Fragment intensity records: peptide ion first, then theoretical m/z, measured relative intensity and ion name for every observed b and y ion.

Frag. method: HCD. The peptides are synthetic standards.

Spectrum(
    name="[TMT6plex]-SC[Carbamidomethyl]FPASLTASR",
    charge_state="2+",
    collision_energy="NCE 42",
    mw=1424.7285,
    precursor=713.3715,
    peaks=[(175.119, 92, "y1"), (262.151, 16, "y2"), (317.202, 52, "b1"), (333.188, 16, "y3"), (434.236, 17, "y4"), (477.233, 97, "b2"), (547.320, 8, "y5"), (624.301, 100, "b3"), (634.352, 8, "y6"), (705.389, 6, "y7"), (721.354, 7, "b4"), (792.391, 30, "b5"), (802.442, 42, "y8"), (879.423, 35, "b6"), (949.510, 9, "y9"), (992.507, 5, "b7"), (1093.555, 2, "b8"), (1109.541, 9, "y10")]
)

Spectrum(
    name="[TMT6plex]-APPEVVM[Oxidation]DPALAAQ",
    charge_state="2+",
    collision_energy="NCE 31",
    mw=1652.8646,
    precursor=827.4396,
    peaks=[(147.076, 74, "y1"), (218.114, 63, "y2"), (289.151, 22, "y3"), (301.207, 33, "b1"), (398.260, 6, "b2"), (402.235, 11, "y4"), (570.325, 13, "y6"), (624.355, 39, "b4"), (723.424, 96, "b5"), (822.492, 100, "b6"), (969.528, 56, "b7"), (1084.555, 96, "b8"), (1252.645, 26, "b10"), (1365.729, 15, "b11"), (1436.766, 11, "b12"), (1507.803, 4, "b13")]
)

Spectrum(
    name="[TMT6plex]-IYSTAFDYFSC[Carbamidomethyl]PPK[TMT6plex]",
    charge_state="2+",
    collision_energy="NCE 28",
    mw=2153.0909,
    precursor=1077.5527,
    peaks=[(343.254, 25, "b1"), (376.276, 14, "y1"), (473.328, 7, "y2"), (506.318, 13, "b2"), (570.381, 100, "y3"), (593.350, 9, "b3"), (694.397, 9, "b4"), (730.412, 15, "y4"), (765.434, 16, "b5"), (817.444, 15, "y5"), (912.503, 10, "b6"), (964.512, 11, "y6"), (1027.530, 39, "b7"), (1127.576, 24, "y7"), (1190.593, 11, "b8"), (1242.603, 7, "y8"), (1337.661, 10, "b9"), (1389.671, 10, "y9"), (1424.694, 8, "b10"), (1460.708, 6, "y10"), (1561.756, 2, "y11"), (1584.724, 18, "b11"), (1648.788, 3, "y12"), (1811.851, 4, "y13")]
)

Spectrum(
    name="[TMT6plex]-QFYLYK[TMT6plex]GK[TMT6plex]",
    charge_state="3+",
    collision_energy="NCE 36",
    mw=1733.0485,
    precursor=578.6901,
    peaks=[(120.081, 4, "imm. F"), (358.229, 63, "b1"), (376.276, 21, "y1"), (395.781, 11, "y3²⁺"), (433.297, 51, "y2"), (477.313, 33, "y4²⁺"), (505.297, 35, "b2"), (533.855, 25, "y5²⁺"), (615.387, 42, "y6²⁺"), (651.387, 19, "b6²⁺"), (668.361, 37, "b3"), (679.897, 6, "b7²⁺"), (688.921, 100, "y7²⁺"), (781.445, 44, "b4"), (944.508, 17, "b5"), (953.618, 17, "y4"), (1066.703, 11, "y5"), (1229.766, 6, "y6"), (1358.787, 2, "b7"), (1376.834, 5, "y7")]
)

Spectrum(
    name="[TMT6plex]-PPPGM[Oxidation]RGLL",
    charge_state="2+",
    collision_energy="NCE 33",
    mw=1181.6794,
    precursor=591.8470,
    peaks=[(132.102, 14, "y1"), (245.186, 16, "y2"), (327.223, 39, "b1"), (424.276, 10, "b2"), (428.739, 14, "y8²⁺"), (441.247, 84, "b6²⁺"), (458.309, 19, "y4"), (469.758, 16, "b7²⁺"), (526.300, 52, "b8²⁺"), (578.350, 22, "b4"), (662.365, 8, "y6"), (725.385, 14, "b5"), (759.418, 22, "y7"), (856.471, 100, "y8")]
)

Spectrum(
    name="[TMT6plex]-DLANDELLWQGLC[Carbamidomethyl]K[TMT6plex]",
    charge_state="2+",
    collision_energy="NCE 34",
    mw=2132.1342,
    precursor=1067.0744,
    peaks=[(345.197, 90, "b1"), (376.276, 52, "y1"), (458.281, 50, "b2"), (529.318, 48, "b3"), (536.306, 66, "y2"), (643.361, 27, "b4"), (649.390, 21, "y3"), (706.412, 100, "y4"), (758.388, 99, "b5"), (834.471, 55, "y5"), (887.431, 59, "b6"), (1000.515, 62, "b7"), (1020.550, 66, "y6"), (1113.599, 54, "b8"), (1133.634, 26, "y7"), (1246.718, 12, "y8"), (1299.678, 11, "b9"), (1375.760, 14, "y9"), (1427.737, 6, "b10"), (1484.758, 2, "b11"), (1490.787, 2, "y10"), (1597.842, 2, "b12"), (1604.830, 1, "y11"), (1675.868, 1, "y12")]
)

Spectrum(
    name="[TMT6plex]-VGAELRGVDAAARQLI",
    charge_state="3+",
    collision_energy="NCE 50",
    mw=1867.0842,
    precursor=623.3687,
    peaks=[(132.102, 25, "y1"), (245.186, 9, "y2"), (329.239, 46, "b1"), (373.245, 2, "y3"), (386.260, 62, "b2"), (428.266, 9, "b6²⁺"), (456.777, 6, "b7²⁺"), (457.297, 84, "b3"), (506.311, 4, "b8²⁺"), (529.346, 4, "y4"), (563.825, 89, "b9²⁺"), (585.341, 13, "y11²⁺"), (586.340, 100, "b4"), (599.343, 23, "b10²⁺"), (634.862, 20, "b11²⁺"), (641.883, 4, "y12²⁺"), (670.380, 9, "b12²⁺"), (671.420, 13, "y6"), (699.424, 15, "b5"), (742.457, 34, "y7"), (748.431, 3, "b13²⁺"), (812.460, 1, "b14²⁺"), (857.484, 12, "y8"), (956.552, 2, "y9"), (1013.574, 11, "y10"), (1126.642, 2, "b9")]
)

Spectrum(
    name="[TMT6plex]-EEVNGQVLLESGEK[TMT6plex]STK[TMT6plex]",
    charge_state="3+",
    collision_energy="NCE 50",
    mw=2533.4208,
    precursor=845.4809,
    peaks=[(359.213, 65, "b1"), (376.276, 21, "y1"), (477.323, 9, "y2"), (488.255, 100, "b2"), (564.355, 11, "y3"), (587.324, 34, "b3"), (701.367, 31, "b4"), (758.388, 28, "b5"), (886.447, 38, "b6"), (921.613, 2, "y4"), (985.515, 9, "b7"), (1098.599, 3, "b8"), (1194.709, 1, "y7"), (1436.836, 1, "y9")]
)

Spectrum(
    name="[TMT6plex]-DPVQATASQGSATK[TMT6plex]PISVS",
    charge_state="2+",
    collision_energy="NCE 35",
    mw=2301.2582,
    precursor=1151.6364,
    peaks=[(345.197, 100, "b1"), (442.250, 9, "b2"), (502.287, 9, "y5"), (541.318, 25, "b3"), (669.377, 32, "b4"), (740.414, 21, "b5"), (841.462, 15, "b6"), (859.545, 12, "y6"), (900.996, 59, "b14²⁺"), (912.499, 13, "b7"), (949.523, 5, "b15²⁺"), (960.593, 10, "y7"), (979.541, 1, "y18²⁺"), (999.531, 7, "b8"), (1006.065, 18, "b16²⁺"), (1031.630, 5, "y8"), (1049.581, 18, "b17²⁺"), (1099.115, 11, "b18²⁺"), (1118.662, 4, "y9"), (1127.589, 6, "b9"), (1175.683, 10, "y10"), (1184.611, 4, "b10"), (1271.643, 3, "b11"), (1303.742, 3, "y11"), (1342.680, 4, "b12"), (1390.774, 7, "y12"), (1443.728, 4, "b13"), (1461.811, 5, "y13"), (1562.859, 4, "y14"), (1633.896, 3, "y15"), (1761.954, 1, "y16"), (1800.986, 2, "b14"), (1958.076, 2, "y18")]
)

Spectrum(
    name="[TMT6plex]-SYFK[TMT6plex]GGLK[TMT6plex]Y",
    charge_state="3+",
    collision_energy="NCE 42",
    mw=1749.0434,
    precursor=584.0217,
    peaks=[(182.081, 7, "y1"), (317.202, 63, "b1"), (480.266, 51, "b2"), (521.310, 6, "b5²⁺"), (539.339, 42, "y2"), (549.821, 24, "b6²⁺"), (562.366, 13, "y6²⁺"), (606.363, 10, "b7²⁺"), (627.334, 44, "b3"), (635.900, 27, "y7²⁺"), (652.423, 12, "y3"), (709.445, 35, "y4"), (717.431, 18, "y8²⁺"), (766.466, 100, "y5"), (1041.613, 12, "b5")]
)